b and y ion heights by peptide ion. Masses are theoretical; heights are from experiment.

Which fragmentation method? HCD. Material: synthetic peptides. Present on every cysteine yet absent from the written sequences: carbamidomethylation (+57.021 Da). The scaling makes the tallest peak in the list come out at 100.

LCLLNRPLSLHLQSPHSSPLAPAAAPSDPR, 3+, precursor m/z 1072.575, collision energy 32
175.12 7 y1
272.17 100 y2
274.12 2 b2
571.28 2 y5
659.38 4 b11²⁺
715.92 2 b12²⁺
737.38 1 y15²⁺
770.43 2 b6
779.95 2 b13²⁺
785.90 3 y16²⁺
823.46 3 b14²⁺
829.42 1 y17²⁺
881.45 7 y9
893.45 2 y18²⁺
940.52 6 b16²⁺
952.48 2 y10
984.04 2 b17²⁺
1027.55 4 b18²⁺
1132.62 3 b20²⁺
1162.62 7 y12
1168.14 8 b21²⁺
1180.69 3 b10
1249.65 3 y13
1252.18 1 b23²⁺
1287.70 2 b24²⁺
1317.75 2 b11
1323.22 2 b25²⁺
1336.69 3 y14
1430.83 1 b12
1472.78 14 b28²⁺
1558.89 3 b13
1570.80 2 y16
1645.92 3 b14

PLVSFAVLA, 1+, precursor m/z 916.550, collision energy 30
203.14 3 y2
211.14 75 b2
302.21 2 y3
310.21 77 b3
397.24 34 b4
544.31 23 b5
615.35 100 b6
714.42 40 b7
827.50 7 b8

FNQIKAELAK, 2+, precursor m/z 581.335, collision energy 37
147.11 100 y1
218.15 81 y2
262.12 89 b2
331.23 41 y3
390.18 79 b3
450.78 3 y8²⁺
460.28 33 y4
503.26 13 b4
507.80 22 y9²⁺
531.31 82 y5
659.41 97 y6
702.39 9 b6
772.49 69 y7
831.44 19 b7
900.55 21 y8
944.52 4 b8
1014.59 6 y9

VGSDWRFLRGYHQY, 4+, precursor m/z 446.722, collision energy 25
157.10 3 b2
182.08 2 y1
310.14 3 y2
359.16 3 b4
475.91 21 y10³⁺
543.26 9 y12³⁺
559.30 4 b9²⁺
562.27 100 y13³⁺
669.34 1 b11²⁺
737.87 2 b12²⁺

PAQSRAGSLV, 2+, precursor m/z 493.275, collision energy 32
118.09 12 y1
169.10 28 b2
231.17 6 y2
270.65 2 b5²⁺
297.16 8 b3
334.68 2 b7²⁺
378.19 22 b8²⁺
434.74 10 b9²⁺
540.29 4 b5
602.36 5 y6
611.33 1 b6
668.35 4 b7
689.39 35 y7
755.38 34 b8
817.45 82 y8
868.46 15 b9
888.49 100 y9

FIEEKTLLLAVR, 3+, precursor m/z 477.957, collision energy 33
175.12 23 y1
229.66 3 y4²⁺
261.16 20 b2
274.19 13 y2
345.22 65 y3
390.20 4 b3
457.31 19 y8²⁺
458.31 100 y4
519.24 3 b4
521.83 6 y9²⁺
571.39 67 y5
586.36 17 y10²⁺
642.90 15 y11²⁺
647.34 3 b5
684.48 44 y6
748.39 8 b6
785.52 62 y7
861.47 6 b7
913.62 12 y8
974.56 3 b8
1042.66 5 y9

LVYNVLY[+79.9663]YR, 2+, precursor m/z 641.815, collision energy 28
175.12 5 y1
213.16 39 b2
338.18 7 y2
376.22 5 b3
397.19 2 y5²⁺
454.21 1 y6²⁺
490.27 10 b4
535.74 8 y7²⁺
581.21 38 y3
589.33 7 b5
694.30 98 y4
793.36 46 y5
907.41 51 y6
1070.47 100 y7
1169.54 6 y8

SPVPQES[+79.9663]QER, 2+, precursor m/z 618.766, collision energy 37
175.12 22 y1
185.09 100 b2
284.16 19 b3
304.16 6 y2
432.22 12 y3
477.19 24 y7²⁺
599.22 4 y4
953.37 31 y7

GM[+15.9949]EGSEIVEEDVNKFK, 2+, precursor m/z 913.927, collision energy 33
147.11 10 y1
205.06 35 b2
294.18 25 y2
334.11 24 b3
391.13 9 b4
422.28 16 y3
478.16 6 b5
536.32 27 y4
607.20 13 b6
610.83 4 y10²⁺
635.39 26 y5
675.35 2 y11²⁺
718.87 5 y12²⁺
720.29 9 b7
747.38 15 y13²⁺
750.41 22 y6
767.34 2 b14²⁺
811.90 17 y14²⁺
819.36 7 b8
879.46 28 y7
885.42 3 y15²⁺
948.40 2 b9
1008.50 69 y8
1077.44 4 b10
1107.57 100 y9
1192.47 1 b11
1220.65 45 y10
1349.69 19 y11
1436.73 13 y12
1493.75 19 y13
1622.79 14 y14
1680.74 1 b15

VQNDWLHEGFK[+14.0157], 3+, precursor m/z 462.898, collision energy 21
228.13 17 b2
316.16 2 y5²⁺
365.22 1 y3
372.71 2 y6²⁺
447.22 1 b7²⁺
465.75 7 y7²⁺
494.26 2 y4
523.26 7 y8²⁺
580.28 100 y9²⁺
631.32 6 y5
644.31 34 y10²⁺
744.40 3 y6
930.48 1 y7

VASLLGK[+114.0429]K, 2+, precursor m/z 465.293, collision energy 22
147.11 5 y1
171.11 61 b2
258.14 20 b3
336.72 1 y5²⁺
371.23 24 b4
380.24 30 y6²⁺
389.25 5 y2
415.76 15 y7²⁺
446.27 81 y3
484.31 18 b5
541.33 1 b6
559.36 62 y4
672.44 19 y5
759.47 100 y6
783.47 4 b7
830.51 22 y7